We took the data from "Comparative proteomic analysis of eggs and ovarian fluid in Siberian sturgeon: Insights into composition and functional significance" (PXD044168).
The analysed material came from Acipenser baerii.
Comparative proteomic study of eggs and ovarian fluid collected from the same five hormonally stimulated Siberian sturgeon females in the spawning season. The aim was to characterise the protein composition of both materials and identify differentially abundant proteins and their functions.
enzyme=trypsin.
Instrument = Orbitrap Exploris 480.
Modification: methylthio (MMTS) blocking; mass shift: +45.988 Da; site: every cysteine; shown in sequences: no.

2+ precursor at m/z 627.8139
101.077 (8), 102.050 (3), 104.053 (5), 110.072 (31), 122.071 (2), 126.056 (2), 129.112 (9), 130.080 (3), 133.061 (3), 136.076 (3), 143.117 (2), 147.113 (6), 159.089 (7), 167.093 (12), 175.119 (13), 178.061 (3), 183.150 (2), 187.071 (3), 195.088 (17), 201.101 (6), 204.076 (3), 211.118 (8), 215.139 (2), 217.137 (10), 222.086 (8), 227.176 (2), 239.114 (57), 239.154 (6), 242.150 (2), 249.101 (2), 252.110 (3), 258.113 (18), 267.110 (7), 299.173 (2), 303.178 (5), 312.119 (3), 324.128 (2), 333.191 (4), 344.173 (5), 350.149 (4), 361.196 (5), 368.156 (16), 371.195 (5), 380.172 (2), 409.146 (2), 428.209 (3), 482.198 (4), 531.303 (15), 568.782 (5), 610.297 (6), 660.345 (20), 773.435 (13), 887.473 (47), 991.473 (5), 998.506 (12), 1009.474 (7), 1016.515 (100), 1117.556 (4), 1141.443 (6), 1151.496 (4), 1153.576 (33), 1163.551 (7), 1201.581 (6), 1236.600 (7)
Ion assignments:
175.119	y1
361.196	y2
531.303	y4
660.345	y5
773.435	y6
887.473	y7
1016.515	y8
1153.576	y9
239.114	b2
368.156	b3
482.198	b4
344.173	y2-NH3
998.506	y8-H2O
568.782	y9-NH3++
350.149	b3-H2O
211.118	a2
187.071	int(EG)
267.110	int(HE)
110.072	immonium H
129.112	immonium R
Best candidate: THENIEGIWR
Assignment confidence: 99%
Formula: C55H83N17O17
Calculated monoisotopic mass: 1253.6153 Da
Mass error: -1.6 ppm
Intensity explained: 65%
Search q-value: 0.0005
Cleavage: one end was not made by the enzyme
Order not fixed by the main ion series: G7-I8